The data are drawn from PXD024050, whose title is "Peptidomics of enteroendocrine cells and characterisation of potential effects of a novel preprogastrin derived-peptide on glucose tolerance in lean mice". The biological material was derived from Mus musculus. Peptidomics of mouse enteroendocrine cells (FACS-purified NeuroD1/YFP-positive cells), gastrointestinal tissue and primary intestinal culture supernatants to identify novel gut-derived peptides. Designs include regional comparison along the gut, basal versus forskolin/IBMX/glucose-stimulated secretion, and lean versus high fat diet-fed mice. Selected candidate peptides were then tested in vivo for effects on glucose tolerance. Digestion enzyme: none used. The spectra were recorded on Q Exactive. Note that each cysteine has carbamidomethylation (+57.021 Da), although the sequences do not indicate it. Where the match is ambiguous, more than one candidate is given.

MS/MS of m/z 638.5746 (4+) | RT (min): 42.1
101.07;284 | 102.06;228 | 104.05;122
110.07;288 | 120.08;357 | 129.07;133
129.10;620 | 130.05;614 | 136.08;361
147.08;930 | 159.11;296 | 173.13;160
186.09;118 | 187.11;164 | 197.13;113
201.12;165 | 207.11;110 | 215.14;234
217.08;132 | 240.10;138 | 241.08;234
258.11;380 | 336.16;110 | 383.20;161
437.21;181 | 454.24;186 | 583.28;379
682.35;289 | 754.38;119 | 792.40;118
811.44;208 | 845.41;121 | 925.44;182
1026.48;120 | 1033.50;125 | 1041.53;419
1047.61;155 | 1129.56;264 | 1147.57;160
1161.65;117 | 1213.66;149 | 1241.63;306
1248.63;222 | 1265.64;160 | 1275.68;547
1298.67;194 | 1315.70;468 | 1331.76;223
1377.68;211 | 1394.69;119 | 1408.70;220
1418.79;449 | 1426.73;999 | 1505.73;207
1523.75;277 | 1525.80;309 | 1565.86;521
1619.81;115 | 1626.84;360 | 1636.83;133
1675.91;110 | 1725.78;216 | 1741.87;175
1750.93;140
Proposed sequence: LRQKQEEESLGQVTDQVEAHVQ
Match probability: 99%
Modifications: none
Calculated mass: 2550.2674 Da
Matched intensity: 44%
Backbone bonds with an ion: 12 of 21
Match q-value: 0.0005
Order not fixed by the main ion series: L1-E8, S9-L10, H20-V21
What each peak is: 1426.73 [b12]; 147.08 [y1]; 130.05 [y1-NH3]; 1041.53 [b8]; 583.28 [y5]; 1626.84 [b14]; 1525.80 [b13]; 1241.63 [b10]; 682.35 [y6]; 110.07 [imm(H)]; 101.07 [imm(Q)]; 102.06 [imm(E)]; 1408.70 [b12-H2O]; 1298.67 [b11]; 454.24 [y4]; 925.44 [y8]; 437.21 [y4-NH3]; 1741.87 [b15]; 383.20 [y3]; 1213.66 [a10]; 129.07 [y1-H2O]; 1026.48 [y9]; 792.40 [y7-H2O]